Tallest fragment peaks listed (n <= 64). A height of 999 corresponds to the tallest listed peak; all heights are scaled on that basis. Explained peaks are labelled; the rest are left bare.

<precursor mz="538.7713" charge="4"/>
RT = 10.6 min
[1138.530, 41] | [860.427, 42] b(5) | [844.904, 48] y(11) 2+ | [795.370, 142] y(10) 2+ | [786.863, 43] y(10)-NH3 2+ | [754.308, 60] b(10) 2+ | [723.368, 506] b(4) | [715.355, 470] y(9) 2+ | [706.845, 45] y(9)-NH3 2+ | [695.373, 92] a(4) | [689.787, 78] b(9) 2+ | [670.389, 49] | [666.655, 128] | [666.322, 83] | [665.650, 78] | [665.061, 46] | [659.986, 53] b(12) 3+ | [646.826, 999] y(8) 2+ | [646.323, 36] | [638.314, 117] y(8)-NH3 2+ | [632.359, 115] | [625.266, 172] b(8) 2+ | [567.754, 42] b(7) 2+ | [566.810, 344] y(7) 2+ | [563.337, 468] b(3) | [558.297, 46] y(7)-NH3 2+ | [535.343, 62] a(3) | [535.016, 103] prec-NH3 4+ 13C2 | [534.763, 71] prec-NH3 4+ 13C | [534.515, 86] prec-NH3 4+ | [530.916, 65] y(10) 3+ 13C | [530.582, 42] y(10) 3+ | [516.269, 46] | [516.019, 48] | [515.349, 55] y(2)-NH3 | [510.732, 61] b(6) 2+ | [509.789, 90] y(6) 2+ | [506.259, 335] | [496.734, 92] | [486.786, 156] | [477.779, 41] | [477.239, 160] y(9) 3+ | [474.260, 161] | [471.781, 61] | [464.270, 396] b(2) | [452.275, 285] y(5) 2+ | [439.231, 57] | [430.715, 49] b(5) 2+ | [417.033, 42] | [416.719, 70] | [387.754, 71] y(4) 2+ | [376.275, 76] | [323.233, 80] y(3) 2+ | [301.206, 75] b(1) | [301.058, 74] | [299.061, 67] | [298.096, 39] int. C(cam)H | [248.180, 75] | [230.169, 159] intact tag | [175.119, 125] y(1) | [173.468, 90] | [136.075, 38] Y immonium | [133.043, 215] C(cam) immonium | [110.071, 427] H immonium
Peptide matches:
1) (tmt)-AYVC(cam)HC(cam)NDEEIK(tmt)R	near certain, 99%
Modifications: a TMT 6/10/11-plex tag on the N-terminus, carbamidomethylation on C4, carbamidomethylation on C6 and a TMT 6/10/11-plex tag on K12; Theoretical neutral mass: 2151.0607 Da; Error: -2.1 ppm; Bonds covered: 11 of 12; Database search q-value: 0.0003; Protein's organism: Chaetomium thermophilum; Order not fixed by the main ion series: I11-K12

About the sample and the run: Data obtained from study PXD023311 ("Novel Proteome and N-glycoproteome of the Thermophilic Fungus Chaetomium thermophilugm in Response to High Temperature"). The sample derives from Thermochaetoides thermophila. Conditions of this sample: strain: CGMCC 3.17990; material: mycelium; medium: CCM medium; time: 3 days growth; temperature: 30, 50 and 55 °C mixed in one TMT set; fraction: 6. Digested with trypsin. Mass spectrometer: Q Exactive Plus. Fragmentation method: HCD.